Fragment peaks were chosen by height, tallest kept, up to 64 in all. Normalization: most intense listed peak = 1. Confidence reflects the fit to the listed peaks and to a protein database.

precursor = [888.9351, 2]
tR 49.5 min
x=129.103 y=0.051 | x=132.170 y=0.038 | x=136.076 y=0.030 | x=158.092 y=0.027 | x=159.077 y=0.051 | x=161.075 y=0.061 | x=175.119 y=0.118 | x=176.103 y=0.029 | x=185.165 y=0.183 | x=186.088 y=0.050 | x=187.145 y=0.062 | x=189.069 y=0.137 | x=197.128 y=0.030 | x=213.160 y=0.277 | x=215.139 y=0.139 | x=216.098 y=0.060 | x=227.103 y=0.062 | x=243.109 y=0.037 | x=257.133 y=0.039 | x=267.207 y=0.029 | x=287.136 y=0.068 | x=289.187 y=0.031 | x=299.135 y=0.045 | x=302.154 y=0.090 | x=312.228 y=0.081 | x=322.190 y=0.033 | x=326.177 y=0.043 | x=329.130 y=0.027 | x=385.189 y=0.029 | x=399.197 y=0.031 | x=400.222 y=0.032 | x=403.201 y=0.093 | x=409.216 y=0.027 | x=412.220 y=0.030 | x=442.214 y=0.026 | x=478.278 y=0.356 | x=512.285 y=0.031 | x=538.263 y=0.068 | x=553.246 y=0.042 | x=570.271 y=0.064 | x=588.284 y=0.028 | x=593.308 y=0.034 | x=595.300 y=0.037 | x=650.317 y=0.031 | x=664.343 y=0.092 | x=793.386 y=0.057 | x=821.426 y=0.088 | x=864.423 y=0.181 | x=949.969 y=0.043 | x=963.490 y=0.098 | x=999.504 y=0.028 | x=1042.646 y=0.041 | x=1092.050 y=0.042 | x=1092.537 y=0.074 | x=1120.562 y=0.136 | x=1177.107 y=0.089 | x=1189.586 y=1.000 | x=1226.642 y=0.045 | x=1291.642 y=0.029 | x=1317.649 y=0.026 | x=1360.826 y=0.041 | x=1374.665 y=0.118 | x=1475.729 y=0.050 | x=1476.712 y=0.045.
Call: GMLTGQPEVAEADGVFR
Reliability: almost certain
Mods: none | Molecular formula: C76H121N21O26S | Error: +2.5 ppm | Precursor neutral mass: 1775.856 Da | Order not fixed by the main ion series: G1-M2, G14-V15
Labelled peaks: 158.09 is y1-NH3, 159.08 is internal-TG, 161.08 is a2, 175.12 is y1, 186.09 is internal-GQ, 187.15 is internal-LT-CO, 189.07 is b2, 197.13 is internal-LT-H2O, 215.14 is internal-LT, 227.10 is internal-PE, 287.14 is internal-TGQ, 302.15 is b3, 322.19 is y2, 385.19 is b4-H2O, 400.22 is internal-LTGQ, 403.20 is b4, 442.21 is b5-H2O, 478.28 is y4, 538.26 is y10-NH3^2, 570.27 is b6-H2O, 588.28 is b6, 593.31 is y5, 595.30 is y11^2, 650.32 is y12-H2O^2, 664.34 is y6, 793.39 is y7, 864.42 is y8, 963.49 is y9, 1092.54 is y10, 1189.59 is y11, 1317.65 is y12, 1374.67 is y13, 1475.73 is y14

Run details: Biological source: Streptomyces peucetius subsp. caesius. The protease here was trypsin. The spectra come from Q Exactive HF, and fragmentation was by HCD.